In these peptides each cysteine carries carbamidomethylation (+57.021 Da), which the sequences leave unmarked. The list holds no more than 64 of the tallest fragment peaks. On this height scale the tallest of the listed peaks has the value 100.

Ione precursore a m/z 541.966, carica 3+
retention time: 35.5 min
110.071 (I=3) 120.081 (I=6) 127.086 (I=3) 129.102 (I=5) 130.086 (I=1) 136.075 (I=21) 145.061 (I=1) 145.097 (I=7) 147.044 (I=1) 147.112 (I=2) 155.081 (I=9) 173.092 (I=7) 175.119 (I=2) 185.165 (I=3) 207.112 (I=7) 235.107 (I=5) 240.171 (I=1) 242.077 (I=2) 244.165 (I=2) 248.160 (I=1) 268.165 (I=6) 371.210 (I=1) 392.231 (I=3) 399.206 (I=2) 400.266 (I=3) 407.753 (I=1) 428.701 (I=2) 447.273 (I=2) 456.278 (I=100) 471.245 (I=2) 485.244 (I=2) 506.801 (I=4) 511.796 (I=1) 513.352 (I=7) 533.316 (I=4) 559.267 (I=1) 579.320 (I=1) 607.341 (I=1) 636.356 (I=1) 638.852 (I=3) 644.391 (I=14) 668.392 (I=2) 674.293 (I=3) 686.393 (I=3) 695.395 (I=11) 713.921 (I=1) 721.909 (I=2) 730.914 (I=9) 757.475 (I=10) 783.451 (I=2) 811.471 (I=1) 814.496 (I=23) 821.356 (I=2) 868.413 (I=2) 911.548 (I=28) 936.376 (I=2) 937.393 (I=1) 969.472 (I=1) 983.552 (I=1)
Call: YALLRLEEGPPHTK
Confidence: 0.99
Close rivals: n/a
Modifications: none; Elemental formula: C74H118N20O21; Order taken from the database: L4-G9, P10-H12
Peak assignments: 110.071 [Imm-H] | 129.102 [y1-H2O] | 130.086 [y1-NH3] | 136.075 [Imm-Y] | 147.112 [y1] | 207.112 [a2] | 235.107 [b2] | 248.160 [y2] | 579.320 [y5] | 638.852 [y11^2] | 686.393 [y12-H2O^2] | 695.395 [y12^2] | 721.909 [y13-H2O^2] | 730.914 [y13^2]

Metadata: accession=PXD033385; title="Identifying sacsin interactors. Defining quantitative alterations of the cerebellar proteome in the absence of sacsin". The study covers Homo sapiens and Mus musculus. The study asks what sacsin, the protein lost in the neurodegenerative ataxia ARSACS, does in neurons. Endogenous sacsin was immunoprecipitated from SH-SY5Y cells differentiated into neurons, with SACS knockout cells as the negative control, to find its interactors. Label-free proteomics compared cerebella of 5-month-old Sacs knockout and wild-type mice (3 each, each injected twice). Recorded for this sample: strain: C57BL/6; material: cerebellum; genotype: wild type; extract: whole tissue lysate (8 M urea); method: Orbitrap Exploris 480. The proteins had been digested by trypsin. Fragmentation | HCD.